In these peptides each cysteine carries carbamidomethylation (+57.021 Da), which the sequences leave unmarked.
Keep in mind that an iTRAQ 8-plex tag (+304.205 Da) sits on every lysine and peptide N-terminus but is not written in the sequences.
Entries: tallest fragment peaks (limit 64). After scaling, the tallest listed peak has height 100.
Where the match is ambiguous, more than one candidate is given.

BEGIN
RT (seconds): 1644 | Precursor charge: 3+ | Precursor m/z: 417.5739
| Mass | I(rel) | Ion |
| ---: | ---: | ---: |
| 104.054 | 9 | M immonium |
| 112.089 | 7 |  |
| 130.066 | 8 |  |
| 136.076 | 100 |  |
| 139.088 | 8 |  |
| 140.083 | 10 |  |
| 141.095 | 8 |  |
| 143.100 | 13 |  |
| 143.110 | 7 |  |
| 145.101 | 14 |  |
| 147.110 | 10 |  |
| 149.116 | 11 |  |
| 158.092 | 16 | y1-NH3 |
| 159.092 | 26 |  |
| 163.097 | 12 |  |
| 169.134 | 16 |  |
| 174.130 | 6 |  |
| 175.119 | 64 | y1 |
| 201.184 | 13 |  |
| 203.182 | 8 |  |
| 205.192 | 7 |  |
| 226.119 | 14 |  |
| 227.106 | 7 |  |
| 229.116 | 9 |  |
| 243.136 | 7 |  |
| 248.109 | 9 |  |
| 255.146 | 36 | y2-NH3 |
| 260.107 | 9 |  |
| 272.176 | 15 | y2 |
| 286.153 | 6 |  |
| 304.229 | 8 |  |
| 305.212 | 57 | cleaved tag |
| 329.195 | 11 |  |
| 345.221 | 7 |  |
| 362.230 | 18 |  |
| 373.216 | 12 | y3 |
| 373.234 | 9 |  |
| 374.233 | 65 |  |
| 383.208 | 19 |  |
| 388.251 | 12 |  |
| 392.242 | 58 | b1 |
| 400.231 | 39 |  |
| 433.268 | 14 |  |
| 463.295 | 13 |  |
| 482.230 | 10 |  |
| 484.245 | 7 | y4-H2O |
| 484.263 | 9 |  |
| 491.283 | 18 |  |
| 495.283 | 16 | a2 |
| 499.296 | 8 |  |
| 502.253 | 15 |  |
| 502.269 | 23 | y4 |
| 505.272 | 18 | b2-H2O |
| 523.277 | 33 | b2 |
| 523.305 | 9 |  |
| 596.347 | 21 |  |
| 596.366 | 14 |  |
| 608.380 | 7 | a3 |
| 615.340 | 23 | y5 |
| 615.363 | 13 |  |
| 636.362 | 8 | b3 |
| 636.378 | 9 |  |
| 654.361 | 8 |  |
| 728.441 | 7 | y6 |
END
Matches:
1) SMLLETPR, near certain, 99%
Elemental formula: C47[13C]7H95N14[15N]O16S; Calculated mass: 1249.7007 Da; Precursor error: -0.7 ppm; Matched intensity: 37%; Cleavages seen: 7 of 7; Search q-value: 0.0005

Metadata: Sampled organism(s): Felis catus. The sample: time: 7 days post-infection. The protein sample was treated with trypsin for digestion. Mass spectrometer: TripleTOF 5600.